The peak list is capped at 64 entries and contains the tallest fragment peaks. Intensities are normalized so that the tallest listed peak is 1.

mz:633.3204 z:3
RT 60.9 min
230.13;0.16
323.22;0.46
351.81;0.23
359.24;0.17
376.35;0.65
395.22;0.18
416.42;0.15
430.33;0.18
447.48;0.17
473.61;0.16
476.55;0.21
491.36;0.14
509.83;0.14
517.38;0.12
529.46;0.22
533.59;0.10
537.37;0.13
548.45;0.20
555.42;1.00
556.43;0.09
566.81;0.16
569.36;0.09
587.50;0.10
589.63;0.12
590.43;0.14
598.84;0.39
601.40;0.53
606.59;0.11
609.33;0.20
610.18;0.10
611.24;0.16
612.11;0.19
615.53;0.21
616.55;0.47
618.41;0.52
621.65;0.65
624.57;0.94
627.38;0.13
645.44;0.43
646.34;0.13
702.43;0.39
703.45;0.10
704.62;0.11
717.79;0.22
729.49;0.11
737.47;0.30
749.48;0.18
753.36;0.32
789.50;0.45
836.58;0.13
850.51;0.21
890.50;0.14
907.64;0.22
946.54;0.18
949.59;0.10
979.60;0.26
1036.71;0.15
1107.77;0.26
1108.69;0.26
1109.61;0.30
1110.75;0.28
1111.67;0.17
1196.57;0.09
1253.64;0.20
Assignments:
376.35  y_1
491.36  y_2
548.45  y_3
645.44  y_4
323.22  y_4++
702.43  y_5
351.81  y_5++
789.50  y_6
395.22  y_6++
946.54  b_6
1109.61  b_7
555.42  b_7++
1196.57  b_8
598.84  b_8++
1253.64  b_9
704.62  b_11++
703.45  y_5 M+1
Interpretation: [TMT6plex]-STNNWNYSGPGDK[TMT6plex]
Chance of being right: 99%
Elemental formula: C77[13C]8H126N20[15N]2O27; Mass error: +1.2 ppm; Intensity explained: 35%; Bonds covered: 7 of 12; Species: Homo sapiens

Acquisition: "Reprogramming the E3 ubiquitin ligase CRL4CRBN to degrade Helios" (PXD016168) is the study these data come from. The sample material stems from Homo sapiens. Recorded for this sample: run type: fraction series; strain: Jurkat; material: cells; health: T-cell acute lymphoblastic leukemia cell line; time: 4 hours; tmt channels: vehicle (DMSO) x3, ALV1 1 µM, ALV2 1 µM; fraction: 20. The proteins had been digested by trypsin. For these measurements the instrument was Orbitrap Fusion Lumos and fragmentation was done by CID. Fragments were measured at unit resolution, so match them within 0.5 m/z.